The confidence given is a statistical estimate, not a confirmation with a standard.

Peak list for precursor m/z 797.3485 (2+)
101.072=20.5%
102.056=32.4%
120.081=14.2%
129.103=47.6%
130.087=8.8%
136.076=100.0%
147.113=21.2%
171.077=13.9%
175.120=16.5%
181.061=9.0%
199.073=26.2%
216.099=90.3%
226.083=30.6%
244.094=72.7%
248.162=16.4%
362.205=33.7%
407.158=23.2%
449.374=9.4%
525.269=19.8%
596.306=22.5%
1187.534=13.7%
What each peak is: 147.113 is y(1) +K; 248.162 is y(2) +T; 362.205 is y(3) +N; 525.269 is y(4) +Y; 596.306 is y(5) +A; 1187.534 is y(10); 244.094 is b(2) +NE; 407.158 is b(3) +Y; 129.103 is y(1)-H2O; 130.087 is y(1)-NH3; 226.083 is b(2)-H2O; 216.099 is a(2); 101.072 is Q immonium; 102.056 is E immonium; 120.081 is F immonium; 136.076 is Y immonium
Peptide call: NEYSQDFNAYNTK - confident
Mods: none; Formula: C69H96N18O26; Precursor mass error: +5.1 ppm; Matched intensity: 88%; Bond coverage: 7 of 12; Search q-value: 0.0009; Measured neutral mass: 1592.682 Da; Residues the ladder does not order: N1-E2, S4-N8

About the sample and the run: In terms of species, the sample is from Equus caballus. Experimental condition: material: synovial fluid; extract: ProteoMiner depleted. Proteins were subjected to digestion with trypsin. Run on Q Exactive.